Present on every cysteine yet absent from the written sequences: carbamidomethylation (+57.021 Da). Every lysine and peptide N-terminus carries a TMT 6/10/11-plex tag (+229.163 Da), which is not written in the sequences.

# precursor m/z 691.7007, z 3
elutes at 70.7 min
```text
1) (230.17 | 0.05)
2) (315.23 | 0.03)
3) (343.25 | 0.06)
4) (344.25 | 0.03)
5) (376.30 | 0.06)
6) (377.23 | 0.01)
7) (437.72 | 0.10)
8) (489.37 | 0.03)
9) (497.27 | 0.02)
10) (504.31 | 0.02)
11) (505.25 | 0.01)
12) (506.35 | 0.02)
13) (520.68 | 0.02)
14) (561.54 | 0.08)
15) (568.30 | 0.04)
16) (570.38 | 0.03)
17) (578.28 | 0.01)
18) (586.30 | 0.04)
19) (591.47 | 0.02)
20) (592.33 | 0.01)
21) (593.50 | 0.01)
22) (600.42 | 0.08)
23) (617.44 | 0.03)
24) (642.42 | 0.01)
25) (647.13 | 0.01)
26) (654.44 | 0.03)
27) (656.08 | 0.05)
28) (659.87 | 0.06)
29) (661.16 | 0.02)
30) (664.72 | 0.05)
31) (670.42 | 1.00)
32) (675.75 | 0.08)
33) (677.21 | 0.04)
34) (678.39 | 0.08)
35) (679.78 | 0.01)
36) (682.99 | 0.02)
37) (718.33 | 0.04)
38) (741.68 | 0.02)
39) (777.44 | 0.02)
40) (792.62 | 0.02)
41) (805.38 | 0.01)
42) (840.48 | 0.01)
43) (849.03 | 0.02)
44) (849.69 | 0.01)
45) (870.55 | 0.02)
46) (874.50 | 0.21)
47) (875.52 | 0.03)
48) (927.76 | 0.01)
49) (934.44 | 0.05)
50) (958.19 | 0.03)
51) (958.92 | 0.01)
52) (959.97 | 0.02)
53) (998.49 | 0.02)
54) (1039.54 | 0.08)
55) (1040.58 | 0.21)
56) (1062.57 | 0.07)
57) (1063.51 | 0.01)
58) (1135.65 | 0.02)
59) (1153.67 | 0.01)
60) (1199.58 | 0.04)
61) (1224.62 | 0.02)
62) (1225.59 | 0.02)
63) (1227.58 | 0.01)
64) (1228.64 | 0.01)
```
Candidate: M(ox)LLDSEQHPCQLK
Match probability: 99%
Modifications: oxidation on M1 | Elemental formula: C83[13C]8H151N21[15N]2O27S2 | Calculated monoisotopic mass: 2072.0800 Da | Precursor mass error: +0.1 ppm | Explained intensity: 28% | Cleavages seen: 8 of 12 | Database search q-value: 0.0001 | Protein match: Pyrroline-5-carboxylate reductase 2 (PYCR2, Q96C36) | Protein positions: 216-228 | Residues whose order the peaks leave open: M1-D4, S5-E6
Interpreted peaks:
y1: 376.30
y5^2+: 437.72
y2: 489.37
y6^2+: 506.35
y7^2+: 570.38
b8-18^2+: 591.47
b8^2+ or y3-17: 600.42
y3: 617.44
y9^2+: 678.39
b4: 718.33
y4: 777.44
y5: 874.50
y5 13C: 875.52
b6: 934.44
b7: 1062.57
b7 13C: 1063.51
b8: 1199.58

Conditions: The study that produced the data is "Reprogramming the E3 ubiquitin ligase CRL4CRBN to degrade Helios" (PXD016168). The material is from Homo sapiens. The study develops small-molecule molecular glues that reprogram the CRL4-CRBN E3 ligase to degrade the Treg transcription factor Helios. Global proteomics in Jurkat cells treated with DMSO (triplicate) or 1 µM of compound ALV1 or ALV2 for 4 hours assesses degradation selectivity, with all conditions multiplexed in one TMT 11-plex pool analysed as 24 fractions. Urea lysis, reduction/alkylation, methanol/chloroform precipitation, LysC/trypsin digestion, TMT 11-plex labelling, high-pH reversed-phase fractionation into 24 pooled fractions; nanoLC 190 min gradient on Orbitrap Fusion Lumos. Recorded for this sample: run type: fraction series; strain: Jurkat; material: cells; health: T-cell acute lymphoblastic leukemia cell line; time: 4 hours; tmt channels: vehicle (DMSO) x3, ALV1 1 µM, ALV2 1 µM; fraction: 3. The protease used was trypsin. Recorded with CID fragmentation (instrument: Orbitrap Fusion Lumos). Fragments were measured at unit resolution, so match them within 0.5 m/z.